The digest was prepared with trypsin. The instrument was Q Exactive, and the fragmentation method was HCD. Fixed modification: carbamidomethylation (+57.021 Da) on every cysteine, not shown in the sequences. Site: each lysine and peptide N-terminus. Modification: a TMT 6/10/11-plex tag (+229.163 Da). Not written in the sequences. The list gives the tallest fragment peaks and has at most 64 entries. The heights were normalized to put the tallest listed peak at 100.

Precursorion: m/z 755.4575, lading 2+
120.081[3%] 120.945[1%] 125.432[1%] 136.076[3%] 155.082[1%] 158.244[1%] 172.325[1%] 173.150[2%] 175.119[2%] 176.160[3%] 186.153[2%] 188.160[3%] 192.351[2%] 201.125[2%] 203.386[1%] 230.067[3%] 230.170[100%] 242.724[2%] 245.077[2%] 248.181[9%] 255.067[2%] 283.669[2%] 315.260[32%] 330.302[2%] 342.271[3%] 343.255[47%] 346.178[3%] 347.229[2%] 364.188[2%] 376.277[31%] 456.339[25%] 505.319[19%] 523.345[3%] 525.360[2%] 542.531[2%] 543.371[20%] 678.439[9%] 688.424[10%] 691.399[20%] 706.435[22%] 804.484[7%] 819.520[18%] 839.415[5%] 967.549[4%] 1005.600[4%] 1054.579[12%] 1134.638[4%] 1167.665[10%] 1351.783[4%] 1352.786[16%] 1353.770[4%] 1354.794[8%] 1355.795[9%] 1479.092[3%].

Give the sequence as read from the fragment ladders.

Given a precursor m/z of 755.4575 and a charge of 2+, the neutral mass equals 1508.900 Da.

Series: y; read from: C-terminus; start: water plus a proton (19.018):
y1 376.277: +357.259 = K(+229.16)
y2 505.319: +129.042 = E
y3 691.399: +186.080 = W
y4 804.484: +113.085 = L/I
y5 967.549: +163.065 = Y
y6 1054.579: +87.030 = S
y7 1167.665: +113.086 = L/I
Mass difference, last y ion to MH+: 342.24 = L/I with the terminal +229.16

b ladder (N-terminus first), start = proton (1.007):
b1 343.255: +342.248 = L/I with the terminal +229.16
b2 456.339: +113.084 = L/I
b3 543.371: +87.032 = S
b4 706.435: +163.064 = Y
b5 819.520: +113.085 = L/I
b6 1005.600: +186.080 = W
b7 1134.638: +129.038 = E
From the end of the b ladder to the whole peptide (MH+, less water): 357.26 = K(+229.16)

Result: IISYLWEK, 1508.901 Da (calculated). The steps do not tell L from I, so the letters chosen there are not shown by the ladders.

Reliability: 0.99
Fragment matches: 136.076 -> Imm-Y; 201.125 -> internal-IS; 230.170 -> tag ion; 315.260 -> a1; 343.255 -> b1; 346.178 -> internal-ISY-18; 364.188 -> internal-ISY; 376.277 -> y1; 456.339 -> b2; 505.319 -> y2; 525.360 -> b3-18; 543.371 -> b3; 678.439 -> a4; 688.424 -> b4-18; 691.399 -> y3; 706.435 -> b4; 804.484 -> y4; 819.520 -> b5; 967.549 -> y5; 1005.600 -> b6; 1054.579 -> y6; 1134.638 -> b7; 1167.665 -> y7